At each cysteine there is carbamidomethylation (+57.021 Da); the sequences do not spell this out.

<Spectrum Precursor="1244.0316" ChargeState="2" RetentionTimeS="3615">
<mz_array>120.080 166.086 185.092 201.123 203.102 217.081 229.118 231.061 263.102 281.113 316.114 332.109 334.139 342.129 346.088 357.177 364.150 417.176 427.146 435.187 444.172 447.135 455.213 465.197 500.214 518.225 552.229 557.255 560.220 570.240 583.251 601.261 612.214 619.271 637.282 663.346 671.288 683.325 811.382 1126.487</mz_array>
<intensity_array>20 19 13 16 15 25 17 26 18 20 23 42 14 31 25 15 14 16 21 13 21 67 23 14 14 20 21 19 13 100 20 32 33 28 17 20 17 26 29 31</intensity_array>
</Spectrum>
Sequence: TTFDATPEDLDIQAEDITDDDF, 0.90
Modified residues: none
Error: -0.4 ppm
Share of listed intensity explained: 65%
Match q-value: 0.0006
Neutral mass: 2486.049 Da
Residues whose order the peaks leave open: F3-D4, A5-T6, P7-I17, T18-D20
Assigned peaks:
imm(F) 120.080
y1 166.086
b2-H2O 185.092
b2 203.102
y2-H2O 263.102
y2 281.113
int(AED) 316.114
int(TDD) 332.109
int(FDA) 334.139
int(PED) 342.129
int(DDD) 346.088
int(DIQ) 357.177
int(TFD) 364.150
int(TFDA) 435.187
int(QAED) 444.172
int(TDDD) 447.135
int(PEDL) 455.213
b4 465.197
b5-H2O 518.225
int(PEDLD) 570.240
y5 612.214
b6-H2O 619.271
b6 637.282
int(PEDLDI) 683.325

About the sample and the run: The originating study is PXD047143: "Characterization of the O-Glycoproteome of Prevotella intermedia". The specimen is from Prevotella intermedia ATCC 25611 = DSM 20706. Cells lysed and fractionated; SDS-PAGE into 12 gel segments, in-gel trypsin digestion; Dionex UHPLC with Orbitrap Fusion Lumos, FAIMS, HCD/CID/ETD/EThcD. Conditions of this sample: strain: ATCC 25611. Digestion enzyme: trypsin. Measured on Orbitrap Fusion Lumos.